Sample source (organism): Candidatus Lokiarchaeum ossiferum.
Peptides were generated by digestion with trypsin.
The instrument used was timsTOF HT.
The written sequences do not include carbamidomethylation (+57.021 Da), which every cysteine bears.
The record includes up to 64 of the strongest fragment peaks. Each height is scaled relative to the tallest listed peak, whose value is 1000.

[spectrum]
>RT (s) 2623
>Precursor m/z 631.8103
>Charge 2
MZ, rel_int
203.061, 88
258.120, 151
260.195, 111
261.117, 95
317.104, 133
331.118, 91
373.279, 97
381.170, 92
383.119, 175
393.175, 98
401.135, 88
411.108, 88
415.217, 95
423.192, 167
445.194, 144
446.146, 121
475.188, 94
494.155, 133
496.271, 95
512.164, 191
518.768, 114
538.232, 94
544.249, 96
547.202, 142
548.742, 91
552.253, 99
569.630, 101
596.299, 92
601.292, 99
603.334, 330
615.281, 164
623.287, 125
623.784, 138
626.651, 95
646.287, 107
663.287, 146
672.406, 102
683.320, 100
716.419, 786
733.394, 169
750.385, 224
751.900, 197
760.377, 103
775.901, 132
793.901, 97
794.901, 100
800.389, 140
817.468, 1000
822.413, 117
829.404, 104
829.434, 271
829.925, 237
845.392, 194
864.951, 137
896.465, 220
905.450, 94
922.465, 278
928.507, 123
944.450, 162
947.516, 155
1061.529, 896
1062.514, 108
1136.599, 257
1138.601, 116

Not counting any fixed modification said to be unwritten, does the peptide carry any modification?
No modification to report.

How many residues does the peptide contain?
11 amino acid residues.

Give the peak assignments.
260.195: y2 +LK; 373.279: y3 +I; 603.334: y5 +DD; 716.419: y6 +L; 817.468: y7 +T; 1061.529: y9 +DE; 317.104: b3 +SND; 446.146: b4 +E; 547.202: b5 +T; 928.507: y8-H2O; 623.287: p-NH3²⁺; 445.194: internal TLDD; 623.784: p-NH3²⁺ 13C

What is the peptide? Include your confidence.
SNDETLDDILK [very high]

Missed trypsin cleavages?
None.